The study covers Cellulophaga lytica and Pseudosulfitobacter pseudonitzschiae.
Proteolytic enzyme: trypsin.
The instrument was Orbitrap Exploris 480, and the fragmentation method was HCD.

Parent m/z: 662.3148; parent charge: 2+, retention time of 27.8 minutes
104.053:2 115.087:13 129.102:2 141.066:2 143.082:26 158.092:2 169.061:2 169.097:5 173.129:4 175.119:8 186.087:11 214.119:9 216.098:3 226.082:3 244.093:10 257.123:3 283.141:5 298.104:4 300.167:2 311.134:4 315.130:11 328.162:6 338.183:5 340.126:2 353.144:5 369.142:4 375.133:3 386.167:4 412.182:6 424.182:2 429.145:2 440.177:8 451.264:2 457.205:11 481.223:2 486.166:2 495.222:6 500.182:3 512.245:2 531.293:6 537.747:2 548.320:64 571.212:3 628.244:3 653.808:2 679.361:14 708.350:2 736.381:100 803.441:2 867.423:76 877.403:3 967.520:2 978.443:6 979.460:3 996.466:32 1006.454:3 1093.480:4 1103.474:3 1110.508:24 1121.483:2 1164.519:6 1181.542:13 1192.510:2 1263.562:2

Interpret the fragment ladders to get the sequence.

The neutral mass of the precursor (m/z 662.3148, 2+) is 1322.615 Da.

y series, C-terminal residue first, counted from water plus a proton (19.018):
y1 175.119: +156.101 = R
y2 338.183: +163.064 = Y
y3 451.264: +113.081 = L/I
y4 548.320: +97.056 = P
y5 679.361: +131.041 = M
y6 736.381: +57.020 = G
y7 867.423: +131.042 = M
y8 996.466: +129.043 = E
y9 1110.508: +114.042 = N
y10 1181.542: +71.034 = A
Taking the last y ion from MH+ leaves 142.08 = perhaps A + A

The b series is read from the N-terminus and starts from a proton (1.007):
b2 143.082: +142.075 = perhaps A + A
b3 214.119: +71.037 = A
b4 328.162: +114.043 = N
b5 457.205: +129.043 = E

These steps get as far as [gap 142.075]ANEMGMPLYR, leaving the gaps open. Each L may be isoleucine.

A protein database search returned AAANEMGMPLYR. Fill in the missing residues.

AA accounts for the 142.075 gap (calc. 142.074).
The whole peptide comes to 1322.611 Da, against 1322.615 measured.

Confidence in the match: 0.99
Fragment matches: 104.053 immonium M, 115.087 a2, 143.082 b2, 158.092 y1-NH3, 175.119 y1, 186.087 int(AN), 214.119 b3, 216.098 int(NE-CO), 226.082 int(NE-H2O), 244.093 int(NE), 257.123 int(AAN), 300.167 a4, 311.134 b4-NH3, 315.130 int(ANE), 328.162 b4, 338.183 y2, 375.133 int(NEM), 386.167 int(AANE), 440.177 b5-NH3, 451.264 y3, 457.205 b5, 531.293 y4-NH3, 548.320 y4, 628.244 b7-NH3, 679.361 y5, 736.381 y6, 867.423 y7, 996.466 y8, 1093.480 y9-NH3, 1110.508 y9, 1164.519 y10-NH3, 1181.542 y10